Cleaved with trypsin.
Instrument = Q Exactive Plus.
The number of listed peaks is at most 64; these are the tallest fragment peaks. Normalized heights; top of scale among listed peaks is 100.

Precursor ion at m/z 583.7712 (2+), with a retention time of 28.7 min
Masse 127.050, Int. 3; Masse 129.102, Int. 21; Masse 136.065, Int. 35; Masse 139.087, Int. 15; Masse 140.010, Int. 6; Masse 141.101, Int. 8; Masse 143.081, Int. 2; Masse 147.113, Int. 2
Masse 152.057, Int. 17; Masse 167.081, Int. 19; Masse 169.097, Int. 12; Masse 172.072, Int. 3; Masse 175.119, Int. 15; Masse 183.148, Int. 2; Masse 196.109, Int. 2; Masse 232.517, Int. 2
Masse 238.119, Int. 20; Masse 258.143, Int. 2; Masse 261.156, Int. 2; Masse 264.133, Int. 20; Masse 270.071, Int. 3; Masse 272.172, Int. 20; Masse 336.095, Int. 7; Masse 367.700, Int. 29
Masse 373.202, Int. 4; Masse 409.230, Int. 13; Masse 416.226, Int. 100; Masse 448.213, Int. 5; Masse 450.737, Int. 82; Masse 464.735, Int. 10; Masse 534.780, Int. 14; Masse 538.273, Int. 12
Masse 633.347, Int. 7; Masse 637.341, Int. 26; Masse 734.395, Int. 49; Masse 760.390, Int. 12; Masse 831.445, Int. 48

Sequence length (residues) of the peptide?
Peptide length = 10 residues.

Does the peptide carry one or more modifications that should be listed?
Affirmative: phosphorylation on S3.

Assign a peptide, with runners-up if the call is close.
* APS[Phospho]PPVEHPR	0.99

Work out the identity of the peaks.
y1 at 175.12 | y2 at 272.17 | y3 at 409.23 | y4 at 538.27 | y5 at 637.34 | y6 at 734.40 | y6²⁺ at 367.70 | y7 at 831.45 | y7²⁺ at 416.23 | b2 at 169.10 | b3 at 336.10 | y8-H3PO4²⁺ at 450.74 | b3-H3PO4 at 238.12 | a2 at 141.10 | precursor-H3PO4²⁺ at 534.78

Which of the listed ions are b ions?
b2 and b3.